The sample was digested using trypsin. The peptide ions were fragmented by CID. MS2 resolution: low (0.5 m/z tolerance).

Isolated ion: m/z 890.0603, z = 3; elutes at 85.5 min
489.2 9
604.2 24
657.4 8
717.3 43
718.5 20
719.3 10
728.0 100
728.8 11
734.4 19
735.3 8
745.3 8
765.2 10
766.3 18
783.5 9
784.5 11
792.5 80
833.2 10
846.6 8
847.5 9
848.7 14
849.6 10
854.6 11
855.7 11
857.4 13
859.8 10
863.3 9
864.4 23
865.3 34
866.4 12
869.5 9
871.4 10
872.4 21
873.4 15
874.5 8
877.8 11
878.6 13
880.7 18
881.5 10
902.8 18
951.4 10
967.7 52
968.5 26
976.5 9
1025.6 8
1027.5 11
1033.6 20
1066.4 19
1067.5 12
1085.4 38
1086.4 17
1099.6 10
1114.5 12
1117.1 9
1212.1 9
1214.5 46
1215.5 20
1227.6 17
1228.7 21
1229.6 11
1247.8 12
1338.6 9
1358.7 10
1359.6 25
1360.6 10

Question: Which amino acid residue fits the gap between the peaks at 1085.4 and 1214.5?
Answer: The spacing comes out at 129.1. That corresponds to glutamate (E), residue mass 129.0.

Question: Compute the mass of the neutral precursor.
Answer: Taking the proton mass 1.00728 off the m/z and then multiplying by 3 gives 2667.159 Da.

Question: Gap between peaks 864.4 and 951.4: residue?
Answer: Delta = 87.0; match: serine (S) (residue mass 87.0).

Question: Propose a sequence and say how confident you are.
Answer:
1. IGMAFDVMGYEPYQDSFLDDQAR (0.99)

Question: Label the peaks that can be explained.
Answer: 489.2 y4 | 604.2 y5 | 717.3 y6 | 864.4 y7 | 951.4 y8 | 1066.4 y9 | 728.0 y12++ | 792.5 y13++ | 734.4 b7 | 865.3 b8 | 1085.4 b10 | 1214.5 b11 | 859.8 b15++ | 976.5 b17++ | 1212.1 b21++ | 902.8 b16++ or y15++ | 967.7 y16++ or b17-H2O++ | 718.5 y6 13C | 735.3 b7 13C | 866.4 b8 13C | 1086.4 b10 13C | 1215.5 b11 13C

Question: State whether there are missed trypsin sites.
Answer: No.

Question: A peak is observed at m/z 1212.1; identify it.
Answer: m/z 1212.1 is identified as b21++, representing the first 21 residues (IGMAFDVMGYEPYQDSFLDDQ), charge 2+.